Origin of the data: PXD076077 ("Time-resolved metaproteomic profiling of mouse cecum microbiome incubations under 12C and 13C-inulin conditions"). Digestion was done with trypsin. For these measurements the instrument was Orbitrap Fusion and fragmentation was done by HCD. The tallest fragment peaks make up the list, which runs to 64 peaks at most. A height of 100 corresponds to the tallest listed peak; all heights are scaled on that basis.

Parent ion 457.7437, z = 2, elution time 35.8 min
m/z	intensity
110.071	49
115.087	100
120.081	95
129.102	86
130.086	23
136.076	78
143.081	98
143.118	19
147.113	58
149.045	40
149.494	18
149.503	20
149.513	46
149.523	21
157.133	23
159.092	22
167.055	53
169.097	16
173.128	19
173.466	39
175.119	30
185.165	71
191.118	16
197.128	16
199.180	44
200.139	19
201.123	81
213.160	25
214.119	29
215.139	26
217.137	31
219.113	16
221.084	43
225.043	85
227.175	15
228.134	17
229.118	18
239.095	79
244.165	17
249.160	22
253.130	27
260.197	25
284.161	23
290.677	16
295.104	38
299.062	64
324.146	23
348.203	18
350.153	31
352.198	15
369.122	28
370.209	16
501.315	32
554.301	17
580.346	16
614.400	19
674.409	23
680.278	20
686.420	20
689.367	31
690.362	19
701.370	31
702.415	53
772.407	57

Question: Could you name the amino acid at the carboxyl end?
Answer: That is lysine (K).

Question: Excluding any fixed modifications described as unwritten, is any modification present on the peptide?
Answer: Negative.

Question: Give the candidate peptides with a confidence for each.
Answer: AAAFMYIK
Estimated confidence: 0.95

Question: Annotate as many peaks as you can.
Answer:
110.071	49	unassigned
115.087	100	a2
120.081	95	F immonium
129.102	86	y1-H2O
130.086	23	y1-NH3
136.076	78	Y immonium
143.081	98	b2
143.118	19	unassigned
147.113	58	y1
149.045	40	unassigned
149.494	18	unassigned
149.503	20	unassigned
149.513	46	unassigned
149.523	21	unassigned
157.133	23	unassigned
159.092	22	unassigned
167.055	53	unassigned
169.097	16	unassigned
173.128	19	unassigned
173.466	39	unassigned
175.119	30	unassigned
185.165	71	unassigned
191.118	16	unassigned
197.128	16	unassigned
199.180	44	unassigned
200.139	19	unassigned
201.123	81	unassigned
213.160	25	unassigned
214.119	29	b3
215.139	26	unassigned
217.137	31	unassigned
219.113	16	unassigned
221.084	43	unassigned
225.043	85	unassigned
227.175	15	unassigned
228.134	17	unassigned
229.118	18	unassigned
239.095	79	unassigned
244.165	17	unassigned
249.160	22	unassigned
253.130	27	unassigned
260.197	25	y2
284.161	23	unassigned
290.677	16	unassigned
295.104	38	unassigned
299.062	64	unassigned
324.146	23	unassigned
348.203	18	unassigned
350.153	31	internal AFM
352.198	15	unassigned
369.122	28	unassigned
370.209	16	unassigned
501.315	32	unassigned
554.301	17	y4
580.346	16	unassigned
614.400	19	unassigned
674.409	23	unassigned
680.278	20	unassigned
686.420	20	unassigned
689.367	31	unassigned
690.362	19	unassigned
701.370	31	y5
702.415	53	unassigned
772.407	57	y6

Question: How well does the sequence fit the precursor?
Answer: Referenced to the computed m/z of 457.7439, the error is -0.3 ppm.

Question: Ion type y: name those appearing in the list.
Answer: y1, y2, y4, y5 and y6.

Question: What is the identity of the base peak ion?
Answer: That peak, m/z 115.087, is a2: the first 2 residues (AA), charge 1+, minus CO.

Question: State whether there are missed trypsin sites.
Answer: No missed sites.